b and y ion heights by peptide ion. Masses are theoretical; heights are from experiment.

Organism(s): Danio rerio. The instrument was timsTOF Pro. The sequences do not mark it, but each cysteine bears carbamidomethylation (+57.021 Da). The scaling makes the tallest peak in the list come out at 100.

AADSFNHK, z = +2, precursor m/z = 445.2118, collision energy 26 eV
747.34 (100) <y6>
398.21 (77) <y3>
545.28 (73) <y4>
632.32 (69) <y5>
345.14 (52) <b4>
258.11 (48) <b3>
284.17 (48) <y2>
818.38 (48) <y7>

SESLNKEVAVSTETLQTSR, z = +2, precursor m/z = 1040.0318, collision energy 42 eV
531.24 (100) <b5>
604.34 (76) <y5>
788.38 (74) <b7>
659.34 (71) <b6>
304.11 (64) <b3>
1022.51 (56) <y9>
262.15 (53) <y2>
705.39 (51) <y6>
1192.62 (46) <y11>
363.20 (45) <y3>
887.45 (38) <b8>
1057.55 (37) <b10>
417.20 (36) <b4>
217.08 (33) <b2>
935.48 (31) <y8>
1121.58 (29) <y10>
1144.58 (28) <b11>
834.43 (21) <y7>
1291.69 (16) <y12>
1374.67 (16) <b13>
491.26 (15) <y4>
1420.73 (14) <y13>
958.48 (7) <b9>

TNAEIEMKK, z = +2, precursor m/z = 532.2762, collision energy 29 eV
648.37 (100) <y5>
848.45 (70) <y7>
416.18 (33) <b4>
275.21 (31) <y2>
216.10 (27) <b2>
406.25 (27) <y3>
535.29 (27) <y4>
287.14 (22) <b3>
962.50 (20) <y8>
777.42 (19) <y6>

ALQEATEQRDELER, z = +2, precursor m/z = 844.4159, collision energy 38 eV
817.42 (100) <y6>
417.25 (90) <y3>
1074.52 (81) <y8>
743.36 (71) <b7>
313.19 (68) <b3>
442.23 (56) <b4>
945.47 (51) <y7>
1142.54 (51) <b10>
546.29 (49) <y4>
661.32 (46) <y5>
513.27 (44) <b5>
304.16 (41) <y2>

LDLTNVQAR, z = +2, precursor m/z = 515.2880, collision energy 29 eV
688.37 (100) <y6>
587.33 (98) <y5>
801.46 (54) <y7>
473.28 (43) <y4>
916.48 (39) <y8>
656.36 (29) <b6>
374.21 (28) <y3>
443.25 (22) <b4>
342.20 (18) <b3>
784.42 (18) <b7>
557.29 (10) <b5>

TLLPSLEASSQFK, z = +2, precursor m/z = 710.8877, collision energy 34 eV
328.22 (100) <b3>
1093.55 (76) <y10>
294.18 (67) <y2>
667.34 (64) <y6>
509.27 (53) <y4>
796.38 (53) <y7>
596.30 (48) <y5>
512.31 (42) <b5>
625.39 (42) <b6>
425.28 (29) <b4>
996.50 (26) <y9>
754.43 (23) <b7>
909.47 (23) <y8>
422.24 (20) <y3>
215.14 (11) <b2>

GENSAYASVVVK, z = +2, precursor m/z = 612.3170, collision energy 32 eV
765.45 (100) <y7>
602.39 (84) <y6>
836.49 (51) <y8>
531.35 (41) <y5>
444.32 (26) <y4>
345.25 (26) <y3>
923.52 (22) <y9>
459.18 (18) <b5>
388.15 (16) <b4>
301.11 (15) <b3>
246.18 (12) <y2>
187.07 (11) <b2>
622.25 (9) <b6>
1037.56 (6) <y10>
693.28 (3) <b7>
780.32 (2) <b8>
879.38 (2) <b9>
1077.52 (2) <b11>

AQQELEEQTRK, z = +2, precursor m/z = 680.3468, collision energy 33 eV
328.16 (100) <b3>
790.41 (45) <y6>
532.32 (40) <y4>
404.26 (33) <y3>
1160.59 (29) <y9>
903.49 (26) <y7>
1032.53 (26) <y8>
661.36 (24) <y5>
457.20 (17) <b4>
570.29 (14) <b5>
828.37 (14) <b7>
699.33 (10) <b6>
956.43 (5) <b8>